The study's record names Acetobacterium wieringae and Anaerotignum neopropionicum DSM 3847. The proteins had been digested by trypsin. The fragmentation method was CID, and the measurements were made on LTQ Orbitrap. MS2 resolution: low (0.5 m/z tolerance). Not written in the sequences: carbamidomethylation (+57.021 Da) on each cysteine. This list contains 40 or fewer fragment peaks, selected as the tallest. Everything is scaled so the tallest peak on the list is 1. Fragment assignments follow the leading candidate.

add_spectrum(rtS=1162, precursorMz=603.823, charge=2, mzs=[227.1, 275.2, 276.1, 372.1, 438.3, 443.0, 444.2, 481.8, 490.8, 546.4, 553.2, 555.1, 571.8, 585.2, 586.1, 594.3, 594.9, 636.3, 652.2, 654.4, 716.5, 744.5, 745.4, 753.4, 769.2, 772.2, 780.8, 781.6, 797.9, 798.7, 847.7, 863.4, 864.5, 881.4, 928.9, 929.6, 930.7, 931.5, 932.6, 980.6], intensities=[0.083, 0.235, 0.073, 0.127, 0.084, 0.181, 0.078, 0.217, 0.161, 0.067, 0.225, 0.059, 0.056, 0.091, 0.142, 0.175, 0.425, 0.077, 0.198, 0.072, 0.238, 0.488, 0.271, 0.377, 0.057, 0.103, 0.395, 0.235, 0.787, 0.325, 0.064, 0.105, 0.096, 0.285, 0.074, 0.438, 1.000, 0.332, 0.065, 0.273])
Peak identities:
227.1 b2
438.3 y4
481.8 y9-H2O 2+
490.8 y9 2+
553.2 y5
594.9 precursor-H2O 2+
636.3 b6-H2O
652.2 y6
654.4 b6
753.4 y7
863.4 y8-H2O
881.4 y8
980.6 y9
Likeliest peptide: LLVQTVDGM[Oxidation]SK, 0.99
PTMs: oxidation on M9
Elemental formula: C51H91N13O18S
Theoretical neutral mass: 1205.6326 Da
Share of listed intensity explained: 29%
Precursor neutral mass: 1205.631 Da
Order not shown by the fragments: G8-K11